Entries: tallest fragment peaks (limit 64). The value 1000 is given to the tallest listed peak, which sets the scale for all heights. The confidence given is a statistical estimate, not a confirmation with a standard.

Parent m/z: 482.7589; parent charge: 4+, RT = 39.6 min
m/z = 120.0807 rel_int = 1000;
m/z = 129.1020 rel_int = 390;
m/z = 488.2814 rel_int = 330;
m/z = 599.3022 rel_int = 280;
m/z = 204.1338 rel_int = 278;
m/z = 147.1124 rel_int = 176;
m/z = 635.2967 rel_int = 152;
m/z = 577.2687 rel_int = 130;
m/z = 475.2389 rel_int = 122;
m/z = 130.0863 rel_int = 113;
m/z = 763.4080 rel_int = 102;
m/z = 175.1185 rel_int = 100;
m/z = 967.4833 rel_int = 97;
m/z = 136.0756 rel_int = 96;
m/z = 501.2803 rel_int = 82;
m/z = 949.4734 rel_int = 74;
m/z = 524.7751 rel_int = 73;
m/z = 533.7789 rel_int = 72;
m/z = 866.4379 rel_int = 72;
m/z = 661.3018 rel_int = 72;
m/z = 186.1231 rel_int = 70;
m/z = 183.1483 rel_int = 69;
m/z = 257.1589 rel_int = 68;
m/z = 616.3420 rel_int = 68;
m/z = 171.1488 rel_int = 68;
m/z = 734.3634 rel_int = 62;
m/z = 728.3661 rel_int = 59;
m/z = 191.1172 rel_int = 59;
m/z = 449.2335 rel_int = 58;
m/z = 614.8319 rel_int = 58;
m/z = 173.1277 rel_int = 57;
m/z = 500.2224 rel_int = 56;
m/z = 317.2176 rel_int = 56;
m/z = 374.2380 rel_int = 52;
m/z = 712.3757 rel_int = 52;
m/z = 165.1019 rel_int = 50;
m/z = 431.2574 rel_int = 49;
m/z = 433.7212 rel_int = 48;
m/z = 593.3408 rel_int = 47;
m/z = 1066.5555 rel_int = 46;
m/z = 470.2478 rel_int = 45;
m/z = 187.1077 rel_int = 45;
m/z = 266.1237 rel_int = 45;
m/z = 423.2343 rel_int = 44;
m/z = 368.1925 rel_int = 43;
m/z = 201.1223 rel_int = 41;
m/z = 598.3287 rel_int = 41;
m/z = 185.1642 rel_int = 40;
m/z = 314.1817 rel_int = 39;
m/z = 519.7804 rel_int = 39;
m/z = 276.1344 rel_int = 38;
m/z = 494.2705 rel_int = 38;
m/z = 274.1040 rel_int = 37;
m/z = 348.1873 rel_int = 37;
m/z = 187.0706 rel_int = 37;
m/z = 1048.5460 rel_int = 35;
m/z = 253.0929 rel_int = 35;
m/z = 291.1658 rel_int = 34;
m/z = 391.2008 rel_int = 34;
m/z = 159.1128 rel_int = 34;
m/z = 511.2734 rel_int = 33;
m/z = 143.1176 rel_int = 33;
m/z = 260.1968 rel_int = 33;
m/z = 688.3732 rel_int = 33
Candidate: VKHEVSGETVVFQGGGLGK
Assignment confidence: secure
Alternatives: none
Modifications: none | Elemental formula: C85H138N24O27 | Theoretical neutral mass: 1927.0163 Da | Share of listed intensity explained: 63% | Taxon: Mus musculus | Neutral mass: 1927.006 Da | Residues whose order the peaks leave open: V1-E4, S6-E8
Peak identities:
y1: 147.1124
y2: 204.1338
y3: 317.2176
y3^2: 159.1128
y4: 374.2380
y5: 431.2574
y6: 488.2814
y7: 616.3420
y8: 763.4080
b4: 494.2705
b5: 593.3408
b8: 866.4379
b8^2: 433.7212
b9: 967.4833
b10: 1066.5555
b10^2: 533.7789
y1-H2O: 129.1020
y1-NH3: 130.0863
y2-H2O: 186.1231
y2-NH3: 187.1077
b9-H2O: 949.4734
b9-H2O^2: 475.2389
b10-H2O: 1048.5460
b10-H2O^2: 524.7751
int TV-CO: 173.1277
int GE: 187.0706
int TV: 201.1223
int SGE: 274.1040
int FQ: 276.1344
imm. F: 120.0807
Another precursor seems to contribute: HQSFVLVGETGSGK, 3+, precursor 482.58. Ions: b2 266.1237, y3 291.1658, y4 348.1873, y5 449.2335, b4 500.2224, y7 635.2967, b6 712.3757, y8 734.3634

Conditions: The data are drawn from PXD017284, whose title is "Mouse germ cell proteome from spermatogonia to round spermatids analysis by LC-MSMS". This one is from Mus musculus. Conditions of this sample: material: male germ cells; fraction: fraction 3. enzyme=trypsin. Acquisition details: instrument Q Exactive HF, fragmentation HCD.